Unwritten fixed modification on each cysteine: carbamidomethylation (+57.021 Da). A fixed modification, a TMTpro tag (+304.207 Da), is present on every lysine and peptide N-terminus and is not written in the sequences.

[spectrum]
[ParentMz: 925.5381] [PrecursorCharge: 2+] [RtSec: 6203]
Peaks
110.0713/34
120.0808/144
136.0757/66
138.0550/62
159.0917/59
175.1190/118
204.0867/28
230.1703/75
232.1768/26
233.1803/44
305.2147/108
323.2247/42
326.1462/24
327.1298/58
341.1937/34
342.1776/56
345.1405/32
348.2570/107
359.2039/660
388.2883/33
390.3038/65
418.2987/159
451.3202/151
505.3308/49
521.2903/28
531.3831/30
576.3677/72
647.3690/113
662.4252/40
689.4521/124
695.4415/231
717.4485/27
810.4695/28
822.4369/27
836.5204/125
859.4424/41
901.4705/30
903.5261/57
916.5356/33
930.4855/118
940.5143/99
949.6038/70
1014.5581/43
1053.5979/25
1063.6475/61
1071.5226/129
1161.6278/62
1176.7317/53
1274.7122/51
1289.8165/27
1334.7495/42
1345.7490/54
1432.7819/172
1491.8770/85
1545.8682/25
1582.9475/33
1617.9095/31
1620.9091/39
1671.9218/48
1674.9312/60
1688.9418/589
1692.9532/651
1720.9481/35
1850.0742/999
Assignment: LSALFINLISDPSR
Chance of being right: 99%
Next best: nothing close
Formula: C78[13C]7H141N19[15N]2O24 | Precursor error: -0.9 ppm | Share of listed intensity explained: 50% | Cleavages seen: 11 of 13 | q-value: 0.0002 | Protein match: Serine/threonine-protein phosphatase 4 regulatory subunit 1 (Ppp4r1, Q8VI02) | Position in protein: 292-305 | Species: Rattus norvegicus
Fragment ions: y1 = 175.1190, y3 = 359.2039, y8 = 901.4705, y9 = 1014.5581, y10 = 1161.6278, y11 = 1274.7122, y12 = 1345.7490, y13 = 1432.7819, b1 = 418.2987, b2 = 505.3308, b3 = 576.3677, b4 = 689.4521, b5 = 836.5204, b6 = 949.6038, b7 = 1063.6475, b8 = 1176.7317, b9 = 1289.8165, b11 = 1491.8770, y3-H2O = 341.1937, y3-NH3 = 342.1776, a1 = 390.3038, parent-H2O²⁺ = 916.5356, parent = 1850.0742, imm. F = 120.0808, whole tag = 305.2147

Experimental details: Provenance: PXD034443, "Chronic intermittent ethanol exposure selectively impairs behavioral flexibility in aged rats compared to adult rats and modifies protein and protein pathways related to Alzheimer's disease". The analysed material came from Rattus norvegicus. Experimental condition: material: hippocampus; time: aged (70 weeks old at start); tmt mix: ethanol gavage and water gavage rats; fraction: 6. The peptides come from proteins digested with trypsin. Run on Q Exactive HF.